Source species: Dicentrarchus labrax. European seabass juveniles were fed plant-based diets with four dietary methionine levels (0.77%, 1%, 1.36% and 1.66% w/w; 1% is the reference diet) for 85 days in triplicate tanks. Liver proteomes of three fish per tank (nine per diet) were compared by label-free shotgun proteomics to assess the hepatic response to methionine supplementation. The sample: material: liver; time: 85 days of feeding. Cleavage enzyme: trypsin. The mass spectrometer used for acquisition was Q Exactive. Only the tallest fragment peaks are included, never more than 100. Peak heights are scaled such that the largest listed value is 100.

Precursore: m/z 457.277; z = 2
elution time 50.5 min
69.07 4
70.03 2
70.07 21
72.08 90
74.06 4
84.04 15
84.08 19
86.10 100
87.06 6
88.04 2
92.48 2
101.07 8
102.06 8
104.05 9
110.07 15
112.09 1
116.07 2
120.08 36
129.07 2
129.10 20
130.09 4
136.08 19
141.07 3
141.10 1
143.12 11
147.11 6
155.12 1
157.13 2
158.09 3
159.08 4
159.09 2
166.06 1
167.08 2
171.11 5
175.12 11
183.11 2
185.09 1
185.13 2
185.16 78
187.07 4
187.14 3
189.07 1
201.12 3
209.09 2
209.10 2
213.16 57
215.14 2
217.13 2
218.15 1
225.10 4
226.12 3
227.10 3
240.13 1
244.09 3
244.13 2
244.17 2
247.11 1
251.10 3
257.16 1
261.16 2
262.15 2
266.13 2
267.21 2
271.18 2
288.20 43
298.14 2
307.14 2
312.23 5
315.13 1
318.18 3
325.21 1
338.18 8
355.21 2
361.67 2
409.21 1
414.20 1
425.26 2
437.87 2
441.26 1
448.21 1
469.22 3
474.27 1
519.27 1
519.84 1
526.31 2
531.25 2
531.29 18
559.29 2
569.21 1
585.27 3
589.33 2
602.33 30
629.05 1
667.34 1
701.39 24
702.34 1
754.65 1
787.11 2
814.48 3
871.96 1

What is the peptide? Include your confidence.
VLVAGADLR (99%)

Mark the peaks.
72.08 (V immonium) | 86.10 (L/I immonium) | 88.04 (D immonium) | 101.07 (internal-AG-CO) | 112.09 (R-NH3 immonium) | 129.07 (internal-AG) | 143.12 (internal-VA-CO) | 158.09 (y1-NH3) | 159.08 (internal-AD-CO) | 171.11 (internal-VA) | 175.12 (y1) | 185.16 (a2) | 187.07 (internal-AD) | 213.16 (b2) | 244.09 (internal-GAD) | 271.18 (y2-NH3) | 288.20 (y2) | 312.23 (b3) | 315.13 (internal-AGAD) | 474.27 (y4) | 531.29 (y5) | 602.33 (y6) | 701.39 (y7) | 814.48 (y8)

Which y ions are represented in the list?
y1, y2, y4, y5, y6, y7 and y8.